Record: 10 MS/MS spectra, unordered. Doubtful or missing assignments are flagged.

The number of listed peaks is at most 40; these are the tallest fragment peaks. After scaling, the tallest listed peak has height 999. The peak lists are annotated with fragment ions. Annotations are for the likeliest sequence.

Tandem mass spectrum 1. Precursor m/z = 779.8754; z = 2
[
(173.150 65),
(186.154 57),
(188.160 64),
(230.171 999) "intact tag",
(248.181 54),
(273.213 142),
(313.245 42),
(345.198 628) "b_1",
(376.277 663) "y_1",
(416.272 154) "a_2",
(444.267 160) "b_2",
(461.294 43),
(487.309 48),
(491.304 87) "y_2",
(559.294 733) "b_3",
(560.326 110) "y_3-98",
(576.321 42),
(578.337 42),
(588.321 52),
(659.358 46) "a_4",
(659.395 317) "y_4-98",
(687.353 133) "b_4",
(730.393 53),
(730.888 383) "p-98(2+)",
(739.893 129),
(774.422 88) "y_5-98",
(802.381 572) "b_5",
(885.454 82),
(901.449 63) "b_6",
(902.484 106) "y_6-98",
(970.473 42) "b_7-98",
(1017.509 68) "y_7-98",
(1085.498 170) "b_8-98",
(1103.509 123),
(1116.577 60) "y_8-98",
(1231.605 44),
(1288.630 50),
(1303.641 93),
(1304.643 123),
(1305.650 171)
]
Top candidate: [TMT6plex]-DVDQDVS[Phospho]DK[TMT6plex] (99%)
Molecular formula: C56[13C]8H106N13[15N]2O27P

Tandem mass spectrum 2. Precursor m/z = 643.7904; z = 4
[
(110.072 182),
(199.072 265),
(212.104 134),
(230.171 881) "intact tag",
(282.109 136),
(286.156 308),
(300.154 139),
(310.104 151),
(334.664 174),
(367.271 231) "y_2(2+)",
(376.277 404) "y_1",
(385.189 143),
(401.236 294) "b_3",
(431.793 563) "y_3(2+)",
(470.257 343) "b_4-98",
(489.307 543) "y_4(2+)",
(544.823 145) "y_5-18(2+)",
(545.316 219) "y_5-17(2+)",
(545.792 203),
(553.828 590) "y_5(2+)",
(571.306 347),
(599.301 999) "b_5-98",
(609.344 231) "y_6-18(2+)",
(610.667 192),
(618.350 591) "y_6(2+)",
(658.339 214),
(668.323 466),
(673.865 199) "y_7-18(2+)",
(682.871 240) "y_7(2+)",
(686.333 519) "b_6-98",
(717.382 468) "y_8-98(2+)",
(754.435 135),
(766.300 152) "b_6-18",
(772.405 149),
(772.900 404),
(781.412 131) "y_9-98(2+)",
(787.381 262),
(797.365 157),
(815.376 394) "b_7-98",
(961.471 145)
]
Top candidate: [TMT6plex]-GGGS[Phospho]ESEQS[Phospho]EEEDEK[TMT6plex]K[TMT6plex] (98%)
Molecular formula: C90[13C]12H167N22[15N]3O47P2

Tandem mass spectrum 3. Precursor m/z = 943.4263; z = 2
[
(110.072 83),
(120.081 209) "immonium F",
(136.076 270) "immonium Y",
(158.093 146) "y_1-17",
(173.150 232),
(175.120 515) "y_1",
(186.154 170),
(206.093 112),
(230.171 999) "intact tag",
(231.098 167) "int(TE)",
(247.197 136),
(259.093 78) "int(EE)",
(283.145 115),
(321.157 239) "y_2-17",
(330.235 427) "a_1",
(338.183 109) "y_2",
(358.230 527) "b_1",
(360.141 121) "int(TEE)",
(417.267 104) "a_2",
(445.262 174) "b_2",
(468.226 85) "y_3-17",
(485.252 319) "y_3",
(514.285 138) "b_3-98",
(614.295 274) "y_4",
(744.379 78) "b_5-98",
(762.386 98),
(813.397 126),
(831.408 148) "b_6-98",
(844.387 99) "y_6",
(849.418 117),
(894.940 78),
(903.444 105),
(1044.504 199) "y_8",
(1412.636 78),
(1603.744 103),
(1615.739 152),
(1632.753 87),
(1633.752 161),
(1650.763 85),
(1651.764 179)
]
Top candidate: [TMT6plex]-QSS[Phospho]TESITEEFYR (70%); alternatively [TMT6plex]-QSSTES[Phospho]ITEEFYR (15%); alternatively [TMT6plex]-QSST[Phospho]ESITEEFYR (10%)
The site of the modification is ambiguous.

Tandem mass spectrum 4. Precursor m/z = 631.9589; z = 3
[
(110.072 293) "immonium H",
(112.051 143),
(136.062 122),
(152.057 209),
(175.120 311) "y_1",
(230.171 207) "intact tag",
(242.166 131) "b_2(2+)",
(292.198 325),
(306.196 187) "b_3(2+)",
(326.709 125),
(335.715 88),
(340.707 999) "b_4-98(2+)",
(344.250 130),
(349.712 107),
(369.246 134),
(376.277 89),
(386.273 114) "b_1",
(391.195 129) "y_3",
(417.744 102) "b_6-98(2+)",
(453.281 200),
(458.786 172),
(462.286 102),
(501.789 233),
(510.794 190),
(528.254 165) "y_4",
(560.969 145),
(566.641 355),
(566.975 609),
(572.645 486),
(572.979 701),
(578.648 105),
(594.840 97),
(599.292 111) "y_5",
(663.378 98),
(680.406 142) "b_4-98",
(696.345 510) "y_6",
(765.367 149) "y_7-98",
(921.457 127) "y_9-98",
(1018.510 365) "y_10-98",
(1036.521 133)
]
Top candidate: [TMT6plex]-RPQS[Phospho]PGVS[Phospho]PAHSER (99%)
Molecular formula: C70[13C]4H123N24[15N]O29P2

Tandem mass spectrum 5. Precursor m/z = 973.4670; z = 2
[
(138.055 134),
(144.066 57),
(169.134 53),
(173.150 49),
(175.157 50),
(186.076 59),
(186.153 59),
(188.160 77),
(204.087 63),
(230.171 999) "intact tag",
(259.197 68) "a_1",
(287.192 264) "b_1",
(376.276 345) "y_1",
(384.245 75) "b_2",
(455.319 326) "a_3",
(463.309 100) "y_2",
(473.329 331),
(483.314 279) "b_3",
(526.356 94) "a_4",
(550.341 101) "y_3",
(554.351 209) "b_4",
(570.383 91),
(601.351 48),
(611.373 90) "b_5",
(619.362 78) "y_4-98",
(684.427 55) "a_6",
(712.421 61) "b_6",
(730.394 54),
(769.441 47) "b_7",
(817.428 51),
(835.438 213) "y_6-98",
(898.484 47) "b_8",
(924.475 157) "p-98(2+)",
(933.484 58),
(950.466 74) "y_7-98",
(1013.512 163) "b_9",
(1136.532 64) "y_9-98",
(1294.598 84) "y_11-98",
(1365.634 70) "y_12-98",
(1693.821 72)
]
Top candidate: [TMT6plex]-GPVAGTGEDSES[Phospho]SSK[TMT6plex] (85%); alternatively [TMT6plex]-GPVAGTGEDS[Phospho]ESSSK[TMT6plex] (10%)
The site of the modification is ambiguous.
Molecular formula: C71[13C]8H131N18[15N]2O34P

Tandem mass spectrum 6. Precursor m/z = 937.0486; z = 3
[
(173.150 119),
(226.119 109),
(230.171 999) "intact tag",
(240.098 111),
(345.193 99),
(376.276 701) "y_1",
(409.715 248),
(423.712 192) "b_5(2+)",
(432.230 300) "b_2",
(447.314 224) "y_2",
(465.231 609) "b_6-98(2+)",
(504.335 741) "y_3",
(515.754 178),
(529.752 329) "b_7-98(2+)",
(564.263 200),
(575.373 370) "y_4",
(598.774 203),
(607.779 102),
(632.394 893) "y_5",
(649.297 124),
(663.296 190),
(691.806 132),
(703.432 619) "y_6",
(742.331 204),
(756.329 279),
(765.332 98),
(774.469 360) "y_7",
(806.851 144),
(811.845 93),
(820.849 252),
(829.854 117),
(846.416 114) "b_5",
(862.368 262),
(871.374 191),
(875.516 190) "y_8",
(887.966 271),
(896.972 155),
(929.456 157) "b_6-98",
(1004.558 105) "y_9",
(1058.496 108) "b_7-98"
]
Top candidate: [TMT6plex]-SDREET[Phospho]ES[Phospho]S[Phospho]EGEETAAGAGAK[TMT6plex] (98%)
Molecular formula: C97[13C]8H174N27[15N]2O54P3

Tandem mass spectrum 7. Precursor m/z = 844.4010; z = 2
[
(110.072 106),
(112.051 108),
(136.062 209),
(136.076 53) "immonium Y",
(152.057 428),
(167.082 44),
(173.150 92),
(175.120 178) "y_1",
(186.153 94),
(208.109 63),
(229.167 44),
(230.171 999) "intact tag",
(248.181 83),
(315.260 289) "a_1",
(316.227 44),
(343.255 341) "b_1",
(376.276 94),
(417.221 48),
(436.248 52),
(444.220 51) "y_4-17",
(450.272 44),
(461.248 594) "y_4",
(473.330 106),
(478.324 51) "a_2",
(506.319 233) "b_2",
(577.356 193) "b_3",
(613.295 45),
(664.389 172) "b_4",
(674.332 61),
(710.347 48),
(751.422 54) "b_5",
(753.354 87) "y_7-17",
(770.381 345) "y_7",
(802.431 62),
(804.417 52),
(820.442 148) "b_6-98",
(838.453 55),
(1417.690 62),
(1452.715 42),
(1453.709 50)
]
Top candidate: [TMT6plex]-IYASSS[Phospho]PPDTGQR (95%)
Molecular formula: C66[13C]4H112N18[15N]O27P

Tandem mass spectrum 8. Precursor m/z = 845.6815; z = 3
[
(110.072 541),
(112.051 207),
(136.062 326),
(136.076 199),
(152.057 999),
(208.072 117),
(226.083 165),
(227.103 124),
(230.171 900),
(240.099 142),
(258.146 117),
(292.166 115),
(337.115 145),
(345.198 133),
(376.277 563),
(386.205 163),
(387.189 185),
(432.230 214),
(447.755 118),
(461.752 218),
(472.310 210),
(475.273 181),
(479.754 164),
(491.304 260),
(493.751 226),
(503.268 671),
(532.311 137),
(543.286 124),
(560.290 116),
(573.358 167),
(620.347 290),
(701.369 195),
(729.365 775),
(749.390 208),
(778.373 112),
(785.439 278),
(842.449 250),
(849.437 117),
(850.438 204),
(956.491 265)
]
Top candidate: none found

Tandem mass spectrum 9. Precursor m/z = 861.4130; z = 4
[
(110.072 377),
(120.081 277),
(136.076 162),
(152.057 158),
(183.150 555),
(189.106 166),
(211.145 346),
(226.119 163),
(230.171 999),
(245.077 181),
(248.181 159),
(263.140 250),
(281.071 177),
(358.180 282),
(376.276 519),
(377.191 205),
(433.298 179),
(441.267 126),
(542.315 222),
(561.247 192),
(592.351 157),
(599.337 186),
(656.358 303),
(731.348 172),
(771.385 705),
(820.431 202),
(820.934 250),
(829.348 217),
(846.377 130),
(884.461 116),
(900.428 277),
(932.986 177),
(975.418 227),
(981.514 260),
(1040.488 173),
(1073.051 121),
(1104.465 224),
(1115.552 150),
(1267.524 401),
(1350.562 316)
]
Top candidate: no peptide assigned

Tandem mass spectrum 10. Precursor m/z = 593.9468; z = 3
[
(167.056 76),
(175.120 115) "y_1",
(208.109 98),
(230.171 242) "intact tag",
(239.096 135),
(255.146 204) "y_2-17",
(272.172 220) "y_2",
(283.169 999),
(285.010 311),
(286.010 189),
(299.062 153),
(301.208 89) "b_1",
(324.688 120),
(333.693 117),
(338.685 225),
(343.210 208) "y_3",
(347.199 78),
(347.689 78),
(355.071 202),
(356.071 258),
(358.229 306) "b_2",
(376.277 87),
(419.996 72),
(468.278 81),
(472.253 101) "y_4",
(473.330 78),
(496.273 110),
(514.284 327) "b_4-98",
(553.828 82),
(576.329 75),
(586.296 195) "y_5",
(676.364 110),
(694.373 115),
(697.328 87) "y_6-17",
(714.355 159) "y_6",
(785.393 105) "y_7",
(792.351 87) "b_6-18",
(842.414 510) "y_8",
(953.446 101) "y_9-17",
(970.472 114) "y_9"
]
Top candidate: [TMT6plex]-AGSS[Phospho]PTQGAQNEAPR (80%); alternatively [TMT6plex]-AGS[Phospho]SPTQGAQNEAPR (20%)
The site of the modification is ambiguous.

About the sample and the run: Origin (species): Mus musculus. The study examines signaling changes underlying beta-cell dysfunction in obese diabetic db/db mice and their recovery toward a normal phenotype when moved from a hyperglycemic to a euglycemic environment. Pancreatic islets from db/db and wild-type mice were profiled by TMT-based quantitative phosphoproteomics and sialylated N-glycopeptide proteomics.